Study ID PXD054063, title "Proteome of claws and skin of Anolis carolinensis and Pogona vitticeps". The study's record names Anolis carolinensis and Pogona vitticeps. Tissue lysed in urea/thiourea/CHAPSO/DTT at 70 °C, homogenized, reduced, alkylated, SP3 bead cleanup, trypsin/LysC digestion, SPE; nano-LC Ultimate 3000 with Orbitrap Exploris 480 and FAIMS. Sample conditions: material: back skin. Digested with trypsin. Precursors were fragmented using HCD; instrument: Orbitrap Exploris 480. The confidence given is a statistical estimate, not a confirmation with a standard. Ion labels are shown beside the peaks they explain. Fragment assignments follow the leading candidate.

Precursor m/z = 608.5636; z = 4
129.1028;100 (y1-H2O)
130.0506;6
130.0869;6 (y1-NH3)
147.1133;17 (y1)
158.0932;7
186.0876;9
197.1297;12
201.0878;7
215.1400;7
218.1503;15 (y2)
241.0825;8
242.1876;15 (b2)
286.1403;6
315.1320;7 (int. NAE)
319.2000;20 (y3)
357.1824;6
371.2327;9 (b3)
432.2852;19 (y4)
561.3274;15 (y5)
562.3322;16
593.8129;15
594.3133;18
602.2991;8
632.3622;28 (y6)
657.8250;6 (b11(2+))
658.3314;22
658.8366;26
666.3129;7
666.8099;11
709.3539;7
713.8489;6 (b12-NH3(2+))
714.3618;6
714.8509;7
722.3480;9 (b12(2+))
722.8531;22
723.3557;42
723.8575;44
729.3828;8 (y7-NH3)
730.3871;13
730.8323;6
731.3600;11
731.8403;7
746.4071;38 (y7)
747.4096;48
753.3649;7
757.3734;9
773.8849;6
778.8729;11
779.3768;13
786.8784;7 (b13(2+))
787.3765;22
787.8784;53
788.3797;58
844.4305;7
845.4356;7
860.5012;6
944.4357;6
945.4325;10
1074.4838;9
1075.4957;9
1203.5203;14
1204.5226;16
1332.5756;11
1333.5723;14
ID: IKELTERAEDEEELNAELTAK - 99%
PTMs: none; Formula: C102H171N27O41; Precursor mass error: +5.2 ppm; Share of listed intensity explained: 32%; Precursor neutral mass: 2430.225 Da; Order not fixed by the main ion series: I1-K2, L4-E11